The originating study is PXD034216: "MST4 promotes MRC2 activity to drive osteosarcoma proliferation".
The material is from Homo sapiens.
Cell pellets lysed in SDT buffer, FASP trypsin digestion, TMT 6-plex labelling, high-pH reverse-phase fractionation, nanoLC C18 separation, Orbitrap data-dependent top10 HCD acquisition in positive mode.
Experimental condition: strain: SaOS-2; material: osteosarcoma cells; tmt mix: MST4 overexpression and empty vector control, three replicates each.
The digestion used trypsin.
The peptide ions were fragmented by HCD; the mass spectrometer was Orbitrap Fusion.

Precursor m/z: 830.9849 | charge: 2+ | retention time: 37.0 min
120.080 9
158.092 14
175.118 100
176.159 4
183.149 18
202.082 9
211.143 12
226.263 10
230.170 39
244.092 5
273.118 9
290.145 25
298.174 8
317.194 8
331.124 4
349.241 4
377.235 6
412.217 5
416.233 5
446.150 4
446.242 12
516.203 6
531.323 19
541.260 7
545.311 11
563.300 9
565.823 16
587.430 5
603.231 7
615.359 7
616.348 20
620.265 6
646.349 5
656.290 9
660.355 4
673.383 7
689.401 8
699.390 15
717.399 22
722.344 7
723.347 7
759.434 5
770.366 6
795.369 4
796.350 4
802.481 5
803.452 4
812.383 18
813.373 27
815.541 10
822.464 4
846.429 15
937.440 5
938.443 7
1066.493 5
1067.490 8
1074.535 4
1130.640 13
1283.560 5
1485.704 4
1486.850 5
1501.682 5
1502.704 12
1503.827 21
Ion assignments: {"175.118": "y1 +R", "531.323": "y5", "646.349": "y6 +D", "846.429": "y8 +AE", "1074.535": "y10 +LD", "587.430": "b1 +(tmt)-K(tmt)", "815.541": "b3 +LD", "1130.640": "b6 +AED", "565.823": "b6²⁺", "615.359": "b7²⁺ +V", "1486.850": "b10 +IGS", "158.092": "y1-NH3", "822.464": "parent-NH3²⁺", "230.170": "whole tag"}
Proposed sequence: (tmt)-K(tmt)LDAEDVIGSR 99%
Modifications: a TMT 6/10/11-plex tag on the N-terminus and a TMT 6/10/11-plex tag on K1 | Molecular formula: C66[13C]8H127N17[15N]2O23 | Precursor error: -0.5 ppm | Bonds covered: 6 of 10 | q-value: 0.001 | Protein: Proliferation marker protein Ki-67 (MKI67, P46013) | Protein positions: 2892-2902 | Organism: Homo sapiens | Observed mass: 1659.955 Da | Order taken from the database: L2-D3, A4-E5, I8-S10